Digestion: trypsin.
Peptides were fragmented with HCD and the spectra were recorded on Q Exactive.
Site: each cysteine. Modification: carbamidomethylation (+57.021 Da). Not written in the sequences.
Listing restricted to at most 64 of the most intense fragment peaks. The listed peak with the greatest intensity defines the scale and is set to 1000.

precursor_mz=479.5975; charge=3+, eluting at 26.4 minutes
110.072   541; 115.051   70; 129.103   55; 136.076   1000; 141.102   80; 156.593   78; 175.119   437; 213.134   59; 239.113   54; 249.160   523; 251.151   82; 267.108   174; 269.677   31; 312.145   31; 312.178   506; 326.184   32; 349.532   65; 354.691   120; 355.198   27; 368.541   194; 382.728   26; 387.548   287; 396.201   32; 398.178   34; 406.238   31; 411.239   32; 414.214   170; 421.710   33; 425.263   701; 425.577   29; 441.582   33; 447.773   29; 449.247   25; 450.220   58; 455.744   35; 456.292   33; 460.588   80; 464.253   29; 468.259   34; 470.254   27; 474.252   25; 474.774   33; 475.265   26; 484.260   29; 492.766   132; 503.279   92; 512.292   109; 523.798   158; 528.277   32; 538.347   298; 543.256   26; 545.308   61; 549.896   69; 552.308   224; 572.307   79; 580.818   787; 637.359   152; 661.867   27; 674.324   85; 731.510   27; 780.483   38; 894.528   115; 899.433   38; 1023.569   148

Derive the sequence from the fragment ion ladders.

Precursor record: m/z 479.5975 | charge 3+ | neutral mass 1435.771 Da.

The y-ion series, read from the C-terminus, with a start of 19.018 (water plus a proton):
y1 175.119: +156.101 = R
y2 312.178: +137.059 = H
y3 425.263: +113.085 = L/I
y4 538.347: +113.084 = L/I
y 780.483: +242.136 = a gap, perhaps E + L/I, or K + N
y 894.528: +114.045 = N
y 1023.569: +129.041 = E
Delta mass, final y ion to intact peptide (MH+): 413.21 = a gap, left open

The b-ion series, read from the N-terminus, with a start of 1.007 (one proton):
b 414.214: +413.207 = a gap, left open
b 543.256: +129.042 = E
b 899.433: +356.177 = a gap, left open

These steps get as far as <gap 413.207>EN<gap 242.136>LLHR, leaving the gaps open. Each L may be isoleucine.

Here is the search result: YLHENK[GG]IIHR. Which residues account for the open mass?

413.207 = YLH (calculated 413.206)
242.136 = K[GG] (calculated 242.138)
Its calculated mass is 1435.768 Da, and the precursor gives 1435.771.

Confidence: high
Fragment ions:
| m/z | ion |
|---|---|
| 175.12 | y(1) |
| 312.18 | y(2) |
| 156.59 | y(2)++ |
| 425.26 | y(3) |
| 213.13 | y(3)++ |
| 538.35 | y(4) |
| 269.68 | y(4)++ |
| 780.48 | y(5) |
| 894.53 | y(6) |
| 1023.57 | y(7) |
| 512.29 | y(7)++ |
| 580.82 | y(8)++ |
| 387.55 | y(8)+++ |
| 637.36 | y(9)++ |
| 414.21 | b(3) |
| 543.26 | b(4) |
| 899.43 | b(6) |
| 450.22 | b(6)++ |
| 503.28 | y(7)-H2O++ |
| 572.31 | y(8)-NH3++ |
| 396.20 | b(3)-H2O |
| 249.16 | a(2) |
| 239.11 | internal HE-CO |
| 251.15 | internal LH |
| 267.11 | internal HE |
| 110.07 | Imm-H |
| 136.08 | Imm-Y |